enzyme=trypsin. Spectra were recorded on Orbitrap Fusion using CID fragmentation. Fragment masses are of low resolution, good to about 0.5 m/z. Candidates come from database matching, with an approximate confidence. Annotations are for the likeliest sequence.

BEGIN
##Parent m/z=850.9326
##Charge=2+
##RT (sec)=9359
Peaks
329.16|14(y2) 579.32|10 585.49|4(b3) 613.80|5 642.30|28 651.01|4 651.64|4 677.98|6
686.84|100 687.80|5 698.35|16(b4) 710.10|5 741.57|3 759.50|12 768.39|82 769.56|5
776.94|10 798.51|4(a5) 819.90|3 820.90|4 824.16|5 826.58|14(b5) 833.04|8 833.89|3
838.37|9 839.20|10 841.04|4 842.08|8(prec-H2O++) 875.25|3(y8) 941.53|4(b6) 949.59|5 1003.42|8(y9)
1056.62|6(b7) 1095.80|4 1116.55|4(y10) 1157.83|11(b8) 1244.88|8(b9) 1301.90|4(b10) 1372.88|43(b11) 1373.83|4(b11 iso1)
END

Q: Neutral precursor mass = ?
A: Using (m/z − 1.00728) × 2, the mass is 1699.851 Da.

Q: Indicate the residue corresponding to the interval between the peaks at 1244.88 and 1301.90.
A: Observed difference: 57.02. Matching residue: glycine (G). Residue mass: 57.02.

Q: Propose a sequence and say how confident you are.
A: [TMT6plex]-IELIQDDTSGAYF (prob. 99%)